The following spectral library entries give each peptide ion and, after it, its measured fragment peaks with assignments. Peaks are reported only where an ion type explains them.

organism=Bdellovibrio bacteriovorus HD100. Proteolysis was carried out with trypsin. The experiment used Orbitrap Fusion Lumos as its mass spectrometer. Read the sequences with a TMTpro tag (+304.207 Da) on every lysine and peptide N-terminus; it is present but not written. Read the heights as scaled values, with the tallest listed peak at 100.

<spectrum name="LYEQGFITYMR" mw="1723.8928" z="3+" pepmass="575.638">
<mzs>418.298 581.361 570.269 683.353 120.081 710.401 887.440 895.482 136.076 305.214 830.420 469.222 390.302 452.192 265.118 838.465 289.133 682.410</mzs>
<intensities>100.0 70.5 68.4 62.2 51.5 41.7 40.9 29.5 28.0 21.9 17.4 15.4 12.5 12.0 11.9 10.8 8.9 8.8</intensities>
<label>"b1" "b2" "y4" "y5" "imm. F" "b3" "y7" "b5" "imm. Y" "whole tag" "y6" "y3" "a1" "y3-NH3" "internal TY" "b4" "y2-NH3" "a3"</label>
</spectrum>
ID confidence: 99%